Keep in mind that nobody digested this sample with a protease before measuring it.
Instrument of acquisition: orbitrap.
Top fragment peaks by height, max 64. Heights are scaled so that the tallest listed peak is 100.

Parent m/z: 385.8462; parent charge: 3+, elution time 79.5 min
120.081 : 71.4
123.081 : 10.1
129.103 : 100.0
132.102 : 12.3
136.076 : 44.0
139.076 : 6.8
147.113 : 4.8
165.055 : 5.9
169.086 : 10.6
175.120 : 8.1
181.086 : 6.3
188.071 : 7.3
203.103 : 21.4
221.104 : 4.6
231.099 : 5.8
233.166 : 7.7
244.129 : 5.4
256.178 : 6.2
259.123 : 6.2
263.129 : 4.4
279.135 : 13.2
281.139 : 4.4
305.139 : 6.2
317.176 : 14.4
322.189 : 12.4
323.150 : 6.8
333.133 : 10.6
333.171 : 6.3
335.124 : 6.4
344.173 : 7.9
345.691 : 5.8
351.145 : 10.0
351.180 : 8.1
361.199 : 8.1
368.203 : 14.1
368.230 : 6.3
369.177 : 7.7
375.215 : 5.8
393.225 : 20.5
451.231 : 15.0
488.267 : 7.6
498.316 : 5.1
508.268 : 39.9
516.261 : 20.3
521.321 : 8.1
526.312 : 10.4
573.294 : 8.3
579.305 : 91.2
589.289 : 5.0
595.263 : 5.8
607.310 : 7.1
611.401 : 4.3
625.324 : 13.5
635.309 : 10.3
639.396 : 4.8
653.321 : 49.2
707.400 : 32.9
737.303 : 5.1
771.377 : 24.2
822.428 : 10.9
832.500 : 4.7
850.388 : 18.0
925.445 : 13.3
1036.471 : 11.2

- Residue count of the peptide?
  Residues: 9.

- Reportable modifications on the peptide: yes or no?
  None.

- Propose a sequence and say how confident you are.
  {"TECDKAFRW": "99%"}

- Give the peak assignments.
  - 120.08: immonium F
- 203.10: a2
- 231.10: b2
- 344.17: y2-NH3
- 345.69: y5-NH3++
- 361.20: y2
- 375.22: internal AFR
- 508.27: y3
- 579.31: y4
- 707.40: y5
- 822.43: y6
- 925.45: y7
- 1036.47: y8-H2O

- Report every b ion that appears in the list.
  b2.

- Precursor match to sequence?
  Theoretical m/z 385.8466; mass error -1.0 ppm.

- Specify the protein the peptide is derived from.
  Zinc finger protein 613 (ZNF613, Q6PF04), residues 263 to 271.

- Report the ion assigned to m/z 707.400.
  m/z 707.400 is assigned as y5, that is, the last 5 residues (KAFRW), charge 1+.